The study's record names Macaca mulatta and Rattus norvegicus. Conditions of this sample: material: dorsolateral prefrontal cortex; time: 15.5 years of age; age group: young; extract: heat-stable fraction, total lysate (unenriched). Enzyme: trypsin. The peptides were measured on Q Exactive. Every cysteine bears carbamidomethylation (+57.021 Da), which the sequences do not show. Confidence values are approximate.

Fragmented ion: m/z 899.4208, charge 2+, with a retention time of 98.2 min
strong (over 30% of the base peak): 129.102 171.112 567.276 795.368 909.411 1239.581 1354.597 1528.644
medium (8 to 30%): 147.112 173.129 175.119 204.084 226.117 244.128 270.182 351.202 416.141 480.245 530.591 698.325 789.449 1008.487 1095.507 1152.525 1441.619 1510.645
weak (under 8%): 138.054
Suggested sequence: IGVSSDSGSVNPMSEGFK, 99%
Error: +1.1 ppm
Protein: Nuclear pore complex protein Nup153 (NUP153, F6V9A5)
Stretches of unproven order: I1-G2, G16-F17
Marked peaks: 129.102 (y1-H2O) | 147.112 (y1) | 171.112 (b2) | 226.117 (GVS-H2O internal) | 244.128 (GVS internal) | 270.182 (b3) | 351.202 (y3) | 480.245 (y4) | 567.276 (y5) | 698.325 (y6) | 795.368 (y7) | 909.411 (y8) | 1008.487 (y9) | 1095.507 (y10) | 1152.525 (y11) | 1239.581 (y12) | 1354.597 (y13) | 1441.619 (y14) | 1510.645 (y15-H2O) | 1528.644 (y15)